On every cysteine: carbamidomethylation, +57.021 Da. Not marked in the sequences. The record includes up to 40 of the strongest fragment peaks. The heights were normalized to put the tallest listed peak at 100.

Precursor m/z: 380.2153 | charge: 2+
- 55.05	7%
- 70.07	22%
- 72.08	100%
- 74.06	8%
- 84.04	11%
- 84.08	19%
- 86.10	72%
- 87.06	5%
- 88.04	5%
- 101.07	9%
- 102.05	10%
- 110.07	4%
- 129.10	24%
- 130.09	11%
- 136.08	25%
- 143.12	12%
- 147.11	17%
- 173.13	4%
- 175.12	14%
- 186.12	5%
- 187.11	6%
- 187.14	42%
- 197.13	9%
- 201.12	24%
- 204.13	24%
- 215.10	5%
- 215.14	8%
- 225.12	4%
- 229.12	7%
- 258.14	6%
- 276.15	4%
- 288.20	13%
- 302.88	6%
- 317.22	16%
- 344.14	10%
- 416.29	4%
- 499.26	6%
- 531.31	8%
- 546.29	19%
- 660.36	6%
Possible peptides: {"VEDVLGK": "99%"}
Modifications: none | Chemical formula: C33H58N8O12 | Monoisotopic mass: 758.4174 Da | Mass error: -1.8 ppm | Explained intensity: 63% | Protein: Cytoplasmic dynein 1 heavy chain 1 (Dync1h1, Q9JHU4) | Residues: 663-669 | Taxon: Mus musculus
Labelled peaks: V immonium at 72.08, E-H2O immonium at 84.04, K-NH3 immonium at 84.08, L/I immonium at 86.10, D immonium at 88.04, E immonium at 102.05, y1-H2O at 129.10, y1-NH3 at 130.09, y1 at 147.11, y2-H2O at 186.12, y2-NH3 at 187.11, a2 at 201.12, y2 at 204.13, int DV at 215.10, b2 at 229.12, y3 at 317.22, b3 at 344.14, y4 at 416.29, y5 at 531.31, y6 at 660.36

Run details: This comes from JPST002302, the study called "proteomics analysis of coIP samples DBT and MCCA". Organism(s): Mus musculus. Experimental condition: genotype: wild type; treatment: anti-MCCA antibody pull-down. Proteins were proteolysed with trypsin. Instrument and fragmentation method: Q Exactive, HCD.